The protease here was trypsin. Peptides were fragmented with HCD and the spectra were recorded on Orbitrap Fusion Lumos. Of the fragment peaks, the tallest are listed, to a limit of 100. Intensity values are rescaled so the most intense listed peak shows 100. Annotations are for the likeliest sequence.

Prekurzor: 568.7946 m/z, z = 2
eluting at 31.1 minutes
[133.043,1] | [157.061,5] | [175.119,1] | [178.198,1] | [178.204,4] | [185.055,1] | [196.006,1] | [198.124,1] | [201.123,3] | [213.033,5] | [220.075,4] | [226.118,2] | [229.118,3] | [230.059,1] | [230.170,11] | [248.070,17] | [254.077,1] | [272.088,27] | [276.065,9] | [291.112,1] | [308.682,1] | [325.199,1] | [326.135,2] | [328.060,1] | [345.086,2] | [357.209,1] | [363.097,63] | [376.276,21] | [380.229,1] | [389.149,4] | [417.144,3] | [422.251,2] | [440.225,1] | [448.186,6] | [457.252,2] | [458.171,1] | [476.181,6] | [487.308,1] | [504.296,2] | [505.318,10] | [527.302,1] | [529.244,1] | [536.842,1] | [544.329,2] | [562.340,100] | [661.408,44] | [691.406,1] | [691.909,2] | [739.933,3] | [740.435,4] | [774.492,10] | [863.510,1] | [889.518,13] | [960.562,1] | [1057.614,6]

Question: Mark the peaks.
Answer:
m/z 376.276: y1 +K[TMT6plex]
m/z 505.318: y2 +E
m/z 562.340: y3 +G
m/z 661.408: y4 +V
m/z 774.492: y5 +L
m/z 889.518: y6 +D
m/z 248.070: b2 +SC[Carbamidomethyl]
m/z 363.097: b3 +D
m/z 476.181: b4 +L
m/z 487.308: y2-H2O
m/z 544.329: y3-H2O
m/z 230.059: b2-H2O
m/z 345.086: b3-H2O
m/z 458.171: b4-H2O
m/z 220.075: a2
m/z 448.186: a4
m/z 201.123: int. DL-CO
m/z 229.118: int. DL
m/z 276.065: int. C[Carbamidomethyl]D
m/z 389.149: int. C[Carbamidomethyl]DL
m/z 133.043: imm(C(cam))
m/z 230.170: cleaved tag

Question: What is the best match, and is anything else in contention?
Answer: {"SC[Carbamidomethyl]DLVGEK[TMT6plex]": "high, 99%"}